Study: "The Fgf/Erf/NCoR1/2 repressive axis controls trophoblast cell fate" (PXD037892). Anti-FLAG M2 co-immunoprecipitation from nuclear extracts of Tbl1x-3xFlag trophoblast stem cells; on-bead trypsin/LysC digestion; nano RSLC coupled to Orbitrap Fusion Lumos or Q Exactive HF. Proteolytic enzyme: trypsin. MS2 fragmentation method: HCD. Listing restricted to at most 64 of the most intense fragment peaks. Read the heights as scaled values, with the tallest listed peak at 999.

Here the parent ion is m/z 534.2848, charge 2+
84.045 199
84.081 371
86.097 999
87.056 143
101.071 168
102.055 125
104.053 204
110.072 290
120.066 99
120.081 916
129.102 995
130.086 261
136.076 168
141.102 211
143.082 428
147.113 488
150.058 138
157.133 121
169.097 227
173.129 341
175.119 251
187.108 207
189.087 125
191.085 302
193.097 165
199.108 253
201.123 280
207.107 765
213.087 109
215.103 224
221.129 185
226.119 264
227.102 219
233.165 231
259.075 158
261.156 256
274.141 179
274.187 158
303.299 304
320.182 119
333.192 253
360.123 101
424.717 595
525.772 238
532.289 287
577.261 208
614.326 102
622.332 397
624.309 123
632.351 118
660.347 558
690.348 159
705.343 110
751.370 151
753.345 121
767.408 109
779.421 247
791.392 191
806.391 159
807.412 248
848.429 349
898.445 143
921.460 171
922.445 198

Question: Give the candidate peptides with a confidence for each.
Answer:
1. RDLFQFNK (0.95)

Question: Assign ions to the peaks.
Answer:
y1: 147.113
y2: 261.156
b4: 532.289
b5: 660.347
b6: 807.412
b7: 921.460
y1-H2O: 129.102
y1-NH3: 130.086
a5: 632.351
a6: 779.421
prec-NH3++: 525.772
immonium Q-NH3: 84.045
immonium K-NH3: 84.081
immonium L/I: 86.097
immonium N: 87.056
immonium Q: 101.071
immonium F: 120.081

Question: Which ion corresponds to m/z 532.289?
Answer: The ion b4 gives the peak at m/z 532.289; it corresponds to the first 4 residues (RDLF), charge 1+.